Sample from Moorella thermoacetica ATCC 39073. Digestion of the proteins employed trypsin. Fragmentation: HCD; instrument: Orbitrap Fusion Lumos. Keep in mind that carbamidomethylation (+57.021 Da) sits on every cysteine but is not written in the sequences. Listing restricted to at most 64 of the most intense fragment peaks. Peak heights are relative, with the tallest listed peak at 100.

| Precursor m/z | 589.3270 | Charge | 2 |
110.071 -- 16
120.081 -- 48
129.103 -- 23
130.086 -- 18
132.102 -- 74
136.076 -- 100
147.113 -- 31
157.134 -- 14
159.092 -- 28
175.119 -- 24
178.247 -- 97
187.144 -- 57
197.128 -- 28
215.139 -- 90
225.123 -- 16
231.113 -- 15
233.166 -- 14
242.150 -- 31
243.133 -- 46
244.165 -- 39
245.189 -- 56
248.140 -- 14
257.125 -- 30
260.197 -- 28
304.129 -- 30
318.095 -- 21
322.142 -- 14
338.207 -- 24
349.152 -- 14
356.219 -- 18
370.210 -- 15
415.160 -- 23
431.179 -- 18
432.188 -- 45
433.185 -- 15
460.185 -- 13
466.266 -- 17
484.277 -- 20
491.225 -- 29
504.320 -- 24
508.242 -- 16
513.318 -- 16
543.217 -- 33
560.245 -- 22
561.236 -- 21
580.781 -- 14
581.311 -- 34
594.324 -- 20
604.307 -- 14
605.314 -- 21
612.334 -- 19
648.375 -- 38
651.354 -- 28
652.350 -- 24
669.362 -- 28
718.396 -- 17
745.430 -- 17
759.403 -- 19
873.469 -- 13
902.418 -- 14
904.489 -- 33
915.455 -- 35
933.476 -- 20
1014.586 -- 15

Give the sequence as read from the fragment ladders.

From precursor m/z 589.3270 and charge 2+, the neutral mass comes to 1176.639 Da.

b ions read from the N-terminal end; the starting point is a proton (1.007):
b2 243.133: +242.126 = a gap consistent with E + L/I, or K + N
b3 356.219: +113.086 = L/I
b4 484.277: +128.058 = Q
b5 612.334: +128.057 = Q
b6 669.362: +57.028 = G
b8 933.476: +264.114 = a gap consistent with T + Y
Difference between MH+ less water and the last b ion: 226.16 = perhaps L/I + L/I

What the steps support is [gap 242.126]LQQG[gap 264.114][gap 226.16]; they leave the rest open. L stands for leucine or isoleucine, which have the same mass.

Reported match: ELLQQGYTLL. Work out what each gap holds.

242.126: EL, 242.127 by calculation
264.114: YT, 264.111 by calculation
226.16: LL, 226.168 by calculation
Peptide mass: 1176.639 Da (calculated).

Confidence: 0.99
Peak assignments:
ion	m/z
y1+	132.10
imm. Y	136.08
a2+	215.14
b2-H2O+	225.12
b2+	243.13
y2+	245.19
internal-GYT-H2O	304.13
internal-GYT	322.14
b3-H2O+	338.21
internal-QGY	349.15
b3+	356.22
internal-LQQ	370.21
b4-H2O+	466.27
b4+	484.28
b5-H2O+	594.32
b5+	612.33
b6-H2O+	651.35
b6+	669.36
b8-H2O+	915.46
b8+	933.48